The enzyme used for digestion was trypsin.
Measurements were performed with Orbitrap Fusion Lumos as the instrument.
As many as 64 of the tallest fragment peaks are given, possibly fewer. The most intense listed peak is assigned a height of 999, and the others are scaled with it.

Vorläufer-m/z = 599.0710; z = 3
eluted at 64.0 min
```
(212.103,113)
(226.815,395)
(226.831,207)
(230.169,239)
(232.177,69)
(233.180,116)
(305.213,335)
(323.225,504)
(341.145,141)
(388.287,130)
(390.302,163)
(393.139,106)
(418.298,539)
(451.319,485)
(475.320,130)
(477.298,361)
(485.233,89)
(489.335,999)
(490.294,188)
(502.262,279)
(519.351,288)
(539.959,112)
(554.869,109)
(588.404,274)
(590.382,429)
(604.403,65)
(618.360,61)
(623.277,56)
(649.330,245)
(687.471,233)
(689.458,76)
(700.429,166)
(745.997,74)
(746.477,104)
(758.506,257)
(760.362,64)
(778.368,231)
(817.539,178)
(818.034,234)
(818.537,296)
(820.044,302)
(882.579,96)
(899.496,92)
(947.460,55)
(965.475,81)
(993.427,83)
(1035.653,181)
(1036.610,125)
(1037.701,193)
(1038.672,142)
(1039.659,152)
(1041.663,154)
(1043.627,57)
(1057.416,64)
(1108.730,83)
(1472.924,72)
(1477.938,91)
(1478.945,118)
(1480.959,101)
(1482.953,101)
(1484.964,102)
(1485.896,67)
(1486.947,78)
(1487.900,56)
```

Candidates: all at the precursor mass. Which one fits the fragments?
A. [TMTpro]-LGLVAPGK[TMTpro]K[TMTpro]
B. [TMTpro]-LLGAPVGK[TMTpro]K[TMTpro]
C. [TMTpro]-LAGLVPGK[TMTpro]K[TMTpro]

[TMTpro]-LGLVAPGK[TMTpro]K[TMTpro], listed as A. Looking at matched b and y ions, we get 12 for A, 5 for B and 7 for C.

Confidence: confident, 99%
Peak annotations:
  305.213 whole tag
  390.302 a1
  418.298 b1
  451.319 y1
  475.320 b2
  519.351 y4(2+)
  554.869 y5(2+)
  588.404 b3
  604.403 y6(2+)
  687.471 b4
  689.458 y8(2+)
  758.506 b5
  1037.701 y4
  1108.730 y5